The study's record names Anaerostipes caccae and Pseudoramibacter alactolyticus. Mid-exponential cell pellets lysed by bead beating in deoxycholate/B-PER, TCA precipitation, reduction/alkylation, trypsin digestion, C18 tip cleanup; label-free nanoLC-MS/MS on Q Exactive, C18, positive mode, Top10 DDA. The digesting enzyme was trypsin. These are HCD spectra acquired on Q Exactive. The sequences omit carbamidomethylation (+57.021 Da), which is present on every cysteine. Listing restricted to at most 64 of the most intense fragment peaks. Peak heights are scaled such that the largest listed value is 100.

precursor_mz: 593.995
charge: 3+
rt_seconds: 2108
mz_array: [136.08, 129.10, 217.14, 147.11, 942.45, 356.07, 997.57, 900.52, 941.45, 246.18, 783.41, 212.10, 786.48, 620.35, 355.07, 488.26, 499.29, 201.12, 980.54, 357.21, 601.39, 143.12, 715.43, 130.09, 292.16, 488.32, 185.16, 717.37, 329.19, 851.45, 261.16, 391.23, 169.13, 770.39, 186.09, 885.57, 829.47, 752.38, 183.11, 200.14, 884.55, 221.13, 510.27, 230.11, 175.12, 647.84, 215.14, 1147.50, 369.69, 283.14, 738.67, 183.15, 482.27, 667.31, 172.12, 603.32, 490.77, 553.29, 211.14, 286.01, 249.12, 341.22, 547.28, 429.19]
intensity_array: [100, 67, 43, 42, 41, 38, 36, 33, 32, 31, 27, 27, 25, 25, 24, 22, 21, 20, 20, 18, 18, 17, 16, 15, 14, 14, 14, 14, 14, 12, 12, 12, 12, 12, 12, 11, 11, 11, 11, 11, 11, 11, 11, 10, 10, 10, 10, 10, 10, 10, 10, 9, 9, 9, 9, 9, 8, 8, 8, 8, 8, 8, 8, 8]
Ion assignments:
147.11 y1 +K
246.18 y2 +V
601.39 y5 +LLE
715.43 y6 +N
786.48 y7 +A
900.52 y8 +N
997.57 y9 +P
499.29 y9^2+
292.16 b2 +YK
391.23 b3 +V
620.35 b5 +TQ
783.41 b6 +Y
129.10 y1-H2O
130.09 y1-NH3
357.21 y3-H2O
980.54 y9-NH3
490.77 y9-NH3^2+
603.32 b5-NH3
183.11 VT-H2O internal
186.09 NA internal
201.12 VT internal
212.10 PN internal
230.11 TQ internal
283.14 PNA internal
341.22 NLL internal
510.27 PNANL internal
136.08 Y immonium
Hits:
1) YKVTQYPNANLLEVK: 0.99
Mods: none
Formula: C82H130N20O24
Calculated monoisotopic mass: 1778.9567 Da
Share of listed intensity explained: 55%
Cleavages seen: 10 of 14
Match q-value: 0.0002